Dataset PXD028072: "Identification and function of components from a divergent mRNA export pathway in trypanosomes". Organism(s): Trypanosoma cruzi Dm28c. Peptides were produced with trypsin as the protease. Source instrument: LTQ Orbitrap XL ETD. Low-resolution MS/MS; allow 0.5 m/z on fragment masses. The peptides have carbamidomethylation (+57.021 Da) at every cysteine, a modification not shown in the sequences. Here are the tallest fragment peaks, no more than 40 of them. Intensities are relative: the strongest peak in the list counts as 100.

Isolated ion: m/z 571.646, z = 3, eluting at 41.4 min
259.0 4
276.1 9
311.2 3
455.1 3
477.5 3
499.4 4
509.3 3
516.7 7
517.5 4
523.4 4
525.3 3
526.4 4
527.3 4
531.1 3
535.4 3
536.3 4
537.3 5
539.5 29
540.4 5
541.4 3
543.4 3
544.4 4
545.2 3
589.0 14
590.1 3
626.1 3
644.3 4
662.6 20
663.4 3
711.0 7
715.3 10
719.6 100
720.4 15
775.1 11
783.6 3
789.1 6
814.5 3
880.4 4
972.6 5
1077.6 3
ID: FQNFVPAIQHEVRK (99%)
Monoisotopic mass: 1711.9158 Da
Explained intensity: 63%
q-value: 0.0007
Species: Trypanosoma cruzi
Neutral mass: 1711.916 Da
Residues the ladder does not order: P6-K14
What each peak is: b2-17 at 259.0, b2 at 276.1, b4 at 537.3, y9^2 at 539.5, y10^2 at 589.0, y11^2 at 662.6, b6-18 at 715.3, y12^2 at 719.6, b13-18^2 or y13-17^2 at 775.1, y13^2 at 783.6, y9 at 1077.6